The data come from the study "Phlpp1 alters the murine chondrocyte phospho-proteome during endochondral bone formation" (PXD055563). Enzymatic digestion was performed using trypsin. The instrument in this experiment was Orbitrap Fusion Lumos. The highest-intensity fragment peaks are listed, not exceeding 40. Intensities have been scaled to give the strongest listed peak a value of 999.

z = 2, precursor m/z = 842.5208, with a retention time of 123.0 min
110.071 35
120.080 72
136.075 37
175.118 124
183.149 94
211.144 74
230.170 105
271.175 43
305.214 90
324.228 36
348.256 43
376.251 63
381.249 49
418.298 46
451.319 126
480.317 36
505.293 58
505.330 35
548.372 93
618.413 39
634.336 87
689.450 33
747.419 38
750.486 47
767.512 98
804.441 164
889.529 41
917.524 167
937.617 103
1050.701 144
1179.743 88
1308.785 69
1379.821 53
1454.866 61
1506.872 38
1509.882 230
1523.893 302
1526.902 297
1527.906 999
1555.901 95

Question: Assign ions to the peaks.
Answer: {"175.118": "y1", "271.175": "y2-NH3", "305.214": "whole tag", "324.228": "LPI internal", "348.256": "a1", "376.251": "b1", "381.249": "LGLP internal", "480.317": "PILGV internal", "505.293": "b2", "634.336": "b3", "747.419": "b4", "750.486": "y7-NH3", "767.512": "y7", "804.441": "b5", "889.529": "a6", "917.524": "b6", "937.617": "y9", "1050.701": "y10", "1179.743": "y11", "1308.785": "y12"}

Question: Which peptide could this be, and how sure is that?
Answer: [TMTpro]-AEELGLPILGVLR
Reliability: 99%
Lower-ranked matches: none

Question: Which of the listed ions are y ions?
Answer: y1, y7, y9, y10, y11 and y12.

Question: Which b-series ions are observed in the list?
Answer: b1, b2, b3, b4, b5 and b6.